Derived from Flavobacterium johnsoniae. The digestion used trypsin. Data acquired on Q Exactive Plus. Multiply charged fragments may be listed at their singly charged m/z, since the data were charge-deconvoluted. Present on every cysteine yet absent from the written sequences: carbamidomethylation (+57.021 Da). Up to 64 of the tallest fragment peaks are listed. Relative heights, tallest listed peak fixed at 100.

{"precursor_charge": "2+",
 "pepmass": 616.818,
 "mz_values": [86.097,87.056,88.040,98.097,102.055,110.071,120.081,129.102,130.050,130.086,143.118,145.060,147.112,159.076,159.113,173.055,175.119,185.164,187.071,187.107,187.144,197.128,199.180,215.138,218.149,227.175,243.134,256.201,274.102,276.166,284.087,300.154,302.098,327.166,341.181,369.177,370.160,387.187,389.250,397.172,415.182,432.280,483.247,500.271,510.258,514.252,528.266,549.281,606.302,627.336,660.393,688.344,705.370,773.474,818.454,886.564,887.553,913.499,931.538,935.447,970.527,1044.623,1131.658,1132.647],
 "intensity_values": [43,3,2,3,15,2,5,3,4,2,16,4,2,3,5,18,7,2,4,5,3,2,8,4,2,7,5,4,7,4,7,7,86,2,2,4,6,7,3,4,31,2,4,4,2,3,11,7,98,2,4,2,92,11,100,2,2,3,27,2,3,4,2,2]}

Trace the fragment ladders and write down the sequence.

Precursor neutral mass is 1231.621 Da (m/z 616.818, charge state 2+).

The y series is read from the C-terminus and starts from water plus a proton (19.018):
y1 175.119: +156.101 = R
y2 276.166: +101.047 = T
y3 389.250: +113.084 = L/I
y4 549.281: +160.031 = C(+57.02)
y5 606.302: +57.021 = G
y6 705.370: +99.068 = V
y7 818.454: +113.084 = L/I
y8 931.538: +113.084 = L/I
Gap between the last y ion and the whole peptide (MH+): 301.09 = a gap that may be D + W (this step gives no order)

b ladder as read from the N-terminus, with a proton (1.007) as the base:
b2 173.055: +172.048 = a gap that may be D + G (this step gives no order)
b3 302.098: +129.043 = E
b4 415.182: +113.084 = L/I
b5 528.266: +113.084 = L/I
b6 627.336: +99.070 = V

From these steps alone: (172.048 Da)ELLVGCLTR. Read L as L or I.

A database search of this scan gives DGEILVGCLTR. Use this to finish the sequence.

The gap of 172.048 is DG, calculated 172.048.
Peptide mass: 1231.623 Da (calculated).

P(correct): 99%
Fragment matches: imm(L/I) = 86.097, a1 = 88.040, imm(E) = 102.055, a2 = 145.060, int GE-CO = 159.076, b2 = 173.055, y1 = 175.119, int GE = 187.071, int LT-CO = 187.144, int LT-H2O = 197.128, int IL-CO = 199.180, int LT = 215.138, int IL = 227.175, int EI = 243.134, a3 = 274.102, y2 = 276.166, b3-H2O = 284.087, int GEI = 300.154, b3 = 302.098, a4 = 387.187, y3 = 389.250, b4-H2O = 397.172, b4 = 415.182, a5 = 500.271, b5-H2O = 510.258, b5 = 528.266, y4 = 549.281, y5 = 606.302, b6 = 627.336, y6-NH3 = 688.344, y6 = 705.370, y7 = 818.454, y8 = 931.538